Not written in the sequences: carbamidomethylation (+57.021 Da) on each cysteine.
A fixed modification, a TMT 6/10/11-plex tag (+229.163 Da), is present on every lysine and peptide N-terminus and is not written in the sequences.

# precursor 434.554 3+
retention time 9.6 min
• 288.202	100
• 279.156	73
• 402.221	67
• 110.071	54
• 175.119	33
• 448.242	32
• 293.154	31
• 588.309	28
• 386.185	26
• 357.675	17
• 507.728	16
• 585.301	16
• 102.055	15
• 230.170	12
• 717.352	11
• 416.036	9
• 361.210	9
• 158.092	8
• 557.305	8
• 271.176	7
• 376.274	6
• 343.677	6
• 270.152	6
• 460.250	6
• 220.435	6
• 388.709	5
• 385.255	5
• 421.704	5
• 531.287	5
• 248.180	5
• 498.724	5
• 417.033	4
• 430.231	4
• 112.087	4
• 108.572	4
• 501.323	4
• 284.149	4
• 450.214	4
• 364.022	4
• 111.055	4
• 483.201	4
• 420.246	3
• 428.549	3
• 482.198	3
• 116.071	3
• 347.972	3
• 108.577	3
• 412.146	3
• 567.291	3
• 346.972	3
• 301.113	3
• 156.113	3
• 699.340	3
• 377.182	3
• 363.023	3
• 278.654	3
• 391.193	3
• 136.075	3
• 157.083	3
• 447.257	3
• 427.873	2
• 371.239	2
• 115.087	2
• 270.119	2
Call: MSHEGAGDIR
Probability correct: 0.99
Other candidates: none in contention
PTMs: only the fixed ones
Matched intensity: 65%
Backbone bonds with an ion: 9 of 9
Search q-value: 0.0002
Order not fixed by the main ion series: none
Peak labels: {"102.055": "Imm-E", "110.071": "Imm-H", "112.087": "Imm-R-NH3", "158.092": "y1-NH3", "175.119": "y1", "230.170": "intact tag", "271.176": "y2-NH3", "284.149": "b3-H2O^2", "288.202": "y2", "293.154": "b3^2", "301.113": "int GAGD", "357.675": "b4^2", "361.210": "b1", "377.182": "b5-H2O^2", "386.185": "b5^2", "420.246": "a2", "421.704": "b6^2", "428.549": "prec-H2O^3", "430.231": "b2-H2O", "448.242": "b2", "450.214": "b7^2", "460.250": "y4", "498.724": "b8-H2O^2", "507.728": "b8^2", "531.287": "y5", "557.305": "a3", "567.291": "b3-H2O", "585.301": "b3", "588.309": "y6", "699.340": "y7-H2O", "717.352": "y7"}

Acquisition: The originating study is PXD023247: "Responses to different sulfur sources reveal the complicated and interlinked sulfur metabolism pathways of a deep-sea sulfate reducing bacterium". This one is from Oceanidesulfovibrio marinus. Sample conditions: run type: fraction series; strain: CS1; material: cells. Digested with trypsin. Instrument used: Q Exactive Plus. Fragmentation used: HCD.